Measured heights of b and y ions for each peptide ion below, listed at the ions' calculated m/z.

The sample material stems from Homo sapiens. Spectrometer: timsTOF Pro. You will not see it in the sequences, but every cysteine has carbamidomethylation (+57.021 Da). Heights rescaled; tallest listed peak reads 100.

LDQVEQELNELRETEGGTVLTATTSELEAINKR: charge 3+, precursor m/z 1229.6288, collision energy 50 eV
-----
(357.1768, 77) <b3>
(530.3409, 32) <y4>
(580.8171, 66) <y10++>
(585.2878, 23) <b5>
(601.3780, 56) <y5>
(631.3409, 42) <y11++>
(713.3464, 65) <b6>
(717.3834, 58) <y13++>
(730.4206, 22) <y6>
(843.5047, 65) <y7>
(849.4207, 65) <b14++>
(931.0049, 36) <y18++>
(955.4731, 22) <b8>
(972.5472, 51) <y8>
(1059.5793, 44) <y9>
(1071.0215, 100) <b19++>
(1110.5713, 66) <y21++>
(1127.5635, 65) <b20++>
(1160.6270, 25) <y10>
(1178.0874, 73) <b21++>
(1245.1639, 56) <y23++>
(1261.6747, 26) <y11>
(1309.6852, 48) <y24++>
(1358.1696, 49) <b25++>
(1366.7067, 80) <y25++>
(1423.2487, 39) <y26++>
(1433.7594, 11) <y13>
(1551.7993, 73) <y28++>
(1616.3206, 31) <y29++>
-----

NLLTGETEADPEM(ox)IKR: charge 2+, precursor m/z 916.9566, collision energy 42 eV
-----
(228.1343, 39) <b2>
(303.2139, 33) <y2>
(341.2183, 51) <b3>
(416.2980, 37) <y3>
(442.2660, 39) <b4>
(499.2875, 40) <b5>
(563.3334, 50) <y4>
(628.3301, 53) <b6>
(729.3777, 32) <b7>
(789.4287, 100) <y6>
(858.4203, 16) <b8>
(904.4557, 48) <y7>
(975.4928, 9) <y8>
(1044.4844, 41) <b10>
(1104.5354, 16) <y9>
(1205.5830, 17) <y10>
(1334.6256, 27) <y11>
(1391.6471, 21) <y12>
(1492.6948, 30) <y13>
(1530.6992, 18) <b14>
(1605.7788, 28) <y14>
-----

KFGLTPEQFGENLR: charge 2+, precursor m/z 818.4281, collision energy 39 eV
-----
(333.1921, 36) <b3>
(402.2459, 30) <y3>
(446.2762, 100) <b4>
(547.3239, 86) <b5>
(588.3100, 30) <y5>
(644.3766, 43) <b6>
(735.3784, 16) <y6>
(773.4192, 34) <b7>
(863.4370, 31) <y7>
(901.4778, 30) <b8>
(992.4796, 6) <y8>
(1048.5463, 35) <b9>
(1089.5323, 58) <y9>
(1190.5801, 20) <y10>
(1360.6855, 18) <y12>
(1507.7540, 15) <y13>
-----

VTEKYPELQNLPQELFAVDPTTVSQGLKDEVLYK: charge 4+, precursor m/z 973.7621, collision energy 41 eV
-----
(310.1761, 66) <y2>
(423.2602, 64) <y3>
(458.2609, 45) <b4>
(480.7555, 68) <b8++>
(522.3286, 34) <y4>
(544.7848, 48) <b9++>
(601.8062, 100) <b10++>
(621.3243, 36) <b5>
(651.3712, 23) <y5>
(658.3483, 37) <b11++>
(706.8746, 33) <b12++>
(718.3770, 52) <b6>
(790.9302, 82) <y14++>
(835.4252, 39) <b14++>
(839.4565, 55) <y15++>
(847.4196, 49) <b7>
(891.9673, 57) <b15++>
(896.9700, 89) <y16++>
(946.5042, 61) <y17++>
(960.5037, 48) <b8>
(965.5015, 38) <b16++>
(982.0228, 66) <y18++>
(1055.5570, 39) <y19++>
(1064.5986, 37) <y9>
(1088.5623, 33) <b9>
(1108.0677, 54) <b19++>
(1112.0990, 44) <y20++>
(1156.5941, 10) <b20++>
(1176.6202, 70) <y21++>
(1202.6052, 11) <b10>
(1240.6495, 20) <y22++>
(1279.6892, 54) <y11>
(1289.1760, 33) <y23++>
(1315.6892, 54) <b11>
-----

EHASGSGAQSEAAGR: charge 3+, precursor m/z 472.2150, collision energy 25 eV
-----
(232.1404, 11) <y2>
(267.1088, 7) <b2>
(303.1775, 6) <y3>
(338.1459, 28) <b3>
(349.1486, 16) <b8++>
(374.2146, 19) <y4>
(425.1779, 12) <b4>
(482.1994, 13) <b5>
(503.2572, 18) <y5>
(569.2314, 5) <b6>
(590.2892, 100) <y6>
(626.2529, 34) <b7>
(697.2900, 30) <b8>
(718.3478, 11) <y7>
(825.3486, 11) <b9>
(912.3806, 4) <b10>
(1112.4603, 2) <b12>
-----

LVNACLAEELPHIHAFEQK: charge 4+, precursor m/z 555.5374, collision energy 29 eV
-----
(275.1714, 34) <y2>
(327.2027, 49) <b3>
(398.2398, 50) <b4>
(404.2140, 49) <y3>
(505.2643, 100) <y8++>
(551.2824, 28) <y4>
(553.7907, 54) <y9++>
(558.2704, 30) <b5>
(610.3328, 82) <y10++>
(622.3195, 31) <y5>
(671.3545, 22) <b6>
(674.8541, 64) <y11++>
(730.8820, 18) <b13++>
(739.3754, 43) <y12++>
(742.3916, 57) <b7>
(759.3784, 25) <y6>
(774.8939, 41) <y13++>
(831.4359, 41) <y14++>
(872.4625, 36) <y7>
(911.4512, 34) <y15++>
(946.9698, 53) <y16++>
(1009.5214, 30) <y8>
(1106.5741, 24) <y9>
-----

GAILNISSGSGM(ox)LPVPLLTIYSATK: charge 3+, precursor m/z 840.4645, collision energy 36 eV
-----
(242.1499, 74) <b3>
(319.1976, 62) <y3>
(355.2340, 97) <b4>
(406.2296, 41) <y4>
(469.2769, 58) <b5>
(553.8264, 100) <y10++>
(569.2930, 29) <y5>
(582.3610, 46) <b6>
(651.8870, 57) <y12++>
(669.3930, 21) <b7>
(682.3770, 19) <y6>
(708.4291, 8) <y13++>
(783.4247, 62) <y7>
(813.4465, 47) <b9>
(882.4843, 45) <y17++>
(896.5088, 8) <y8>
(900.4785, 18) <b10>
(926.0002, 43) <y18++>
(957.5000, 12) <b11>
(969.5162, 39) <y19++>
(1009.5928, 28) <y9>
(1026.0583, 32) <y20++>
(1083.0797, 40) <y21++>
(1104.5354, 32) <b12>
(1106.6456, 52) <y10>
(1205.7140, 30) <y11>
(1217.6195, 35) <b13>
(1302.7667, 20) <y12>
(1413.7406, 16) <b15>
-----

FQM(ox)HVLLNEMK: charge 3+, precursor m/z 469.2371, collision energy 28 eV
-----
(276.1343, 59) <b2>
(278.1533, 87) <y2>
(330.1521, 20) <b5++>
(407.1959, 77) <y3>
(423.1697, 22) <b3>
(492.2708, 48) <y8++>
(521.2388, 100) <y4>
(560.2286, 12) <b4>
(634.3229, 64) <y5>
(659.2970, 60) <b5>
(747.4069, 67) <y6>
(772.3810, 46) <b6>
(846.4753, 22) <y7>
(983.5342, 68) <y8>
(999.5081, 11) <b8>
-----

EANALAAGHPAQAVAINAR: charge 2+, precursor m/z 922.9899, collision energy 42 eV
-----
(315.1299, 48) <b3>
(360.1990, 34) <y3>
(386.1670, 100) <b4>
(473.2831, 37) <y4>
(499.2511, 28) <b5>
(544.3202, 32) <y5>
(570.2882, 39) <b6>
(641.3253, 29) <b7>
(643.3886, 15) <y6>
(698.3468, 35) <b8>
(714.4257, 28) <y7>
(835.4057, 52) <b9>
(842.4843, 17) <y8>
(913.5214, 15) <y9>
(932.4584, 11) <b10>
(1003.4955, 12) <b11>
(1010.5742, 93) <y10>
(1131.5542, 16) <b12>
(1147.6331, 12) <y11>
(1202.5913, 15) <b13>
(1204.6545, 18) <y12>
(1275.6917, 18) <y13>
(1346.7288, 10) <y14>
(1459.8129, 26) <y15>
(1485.7809, 9) <b16>
-----

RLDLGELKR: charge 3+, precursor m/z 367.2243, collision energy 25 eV
-----
(303.2139, 63) <y2>
(385.2194, 64) <b3>
(416.2980, 51) <y3>
(545.3406, 100) <y4>
(555.3250, 61) <b5>
(602.3621, 44) <y5>
(684.3675, 23) <b6>
(830.4730, 61) <y7>
(943.5571, 27) <y8>
-----